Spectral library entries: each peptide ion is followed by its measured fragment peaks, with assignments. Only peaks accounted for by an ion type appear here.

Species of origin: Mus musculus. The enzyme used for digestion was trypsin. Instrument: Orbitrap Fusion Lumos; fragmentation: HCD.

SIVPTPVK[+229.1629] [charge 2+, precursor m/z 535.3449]
169.133 : 9% "VP-CO internal"; 171.113 : 17% "PT-CO internal"; 173.128 : 35% "a2+"; 181.097 : 4% "PT-H2O internal"; 197.128 : 5% "VP internal"; 199.108 : 12% "PT internal";
201.123 : 26% "b2+"; 230.170 : 6% "tag ion"; 298.176 : 2% "VPT internal"; 300.192 : 2% "b3+"; 337.226 : 5% "y4++"; 376.276 : 40% "y1+";
475.344 : 22% "y2+"; 554.386 : 1% "y3-H2O+"; 572.396 : 100% "y3+"; 655.434 : 1% "y4-H2O+"; 673.444 : 13% "y4+"; 752.485 : 2% "y5-H2O+";
770.496 : 37% "y5+"; 869.565 : 1% "y6+"
How sure: secure

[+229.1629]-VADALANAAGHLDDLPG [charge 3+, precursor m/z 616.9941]
167.093 : 9% "GH-CO internal"; 173.092 : 100% "y2+"; 186.087 : 4% "AN internal"; 195.088 : 8% "GH internal"; 223.155 : 3% "HL-CO internal"; 230.170 : 16% "tag ion";
251.150 : 6% "HL internal"; 266.125 : 6% "AGH internal"; 301.244 : 5% "a1+"; 308.172 : 4% "GHL internal"; 329.239 : 8% "b1+"; 366.177 : 3% "HLD internal";
400.276 : 3% "b2+"; 423.199 : 4% "GHLD internal"; 481.204 : 11% "HLDD internal"; 515.303 : 32% "b3+"; 586.340 : 34% "b4+"; 610.833 : 7% "b11++";
611.334 : 10% "b11++ 13C"; 671.429 : 4% "a5+"; 699.424 : 32% "b5+"; 724.888 : 4% "b13++"; 770.461 : 22% "b6+"; 782.402 : 10% "b14++";
884.503 : 19% "b7+"; 955.540 : 17% "b8+"; 1009.555 : 3% "b9-NH3+"; 1026.577 : 18% "b9+"; 1027.580 : 20% "b9+ 13C"; 1066.573 : 5% "b10-NH3+";
1067.574 : 6% "b10-NH3+ 13C"; 1083.599 : 29% "b10+"
How sure: secure